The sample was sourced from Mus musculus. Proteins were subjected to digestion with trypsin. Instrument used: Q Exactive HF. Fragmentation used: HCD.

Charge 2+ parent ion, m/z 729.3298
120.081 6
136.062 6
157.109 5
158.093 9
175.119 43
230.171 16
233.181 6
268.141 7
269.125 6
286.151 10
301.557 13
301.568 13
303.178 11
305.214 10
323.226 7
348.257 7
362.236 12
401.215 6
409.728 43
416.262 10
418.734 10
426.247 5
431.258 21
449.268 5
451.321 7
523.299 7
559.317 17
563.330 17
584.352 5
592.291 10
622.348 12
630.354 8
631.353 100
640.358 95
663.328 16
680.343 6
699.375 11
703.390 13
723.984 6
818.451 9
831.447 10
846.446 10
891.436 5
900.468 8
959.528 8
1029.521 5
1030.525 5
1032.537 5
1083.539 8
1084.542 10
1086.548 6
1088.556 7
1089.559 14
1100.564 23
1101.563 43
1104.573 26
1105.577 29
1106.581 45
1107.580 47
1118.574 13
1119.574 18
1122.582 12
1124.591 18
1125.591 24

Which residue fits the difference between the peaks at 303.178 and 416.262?
The match is leucine or isoleucine (L/I): gap 113.084, residue mass 113.084.

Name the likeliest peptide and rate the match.
(tmtpro)-GS(ph)QAS(ph)FLQR
Confidence in the match: 99%
Could also be: none close

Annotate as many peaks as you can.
{"175.12": "y1+ +R", "303.18": "y2+ +Q", "416.26": "y3+ +L", "563.33": "y4+ +F", "362.24": "b1+ +(tmtpro)-G", "157.11": "y1-H2O+", "158.09": "y1-NH3+", "286.15": "y2-NH3+", "703.39": "y6-H3PO4+", "831.45": "y7-H3PO4+", "431.26": "b2-H3PO4+", "559.32": "b3-H3PO4+", "630.35": "b4-H3PO4+", "680.34": "parent-H3PO4++", "120.08": "imm F", "305.21": "whole tag"}

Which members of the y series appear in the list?
y1, y2, y3 and y4.

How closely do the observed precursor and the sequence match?
The m/z should be 729.3292 in theory, so the error is +0.9 ppm.

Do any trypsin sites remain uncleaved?
No.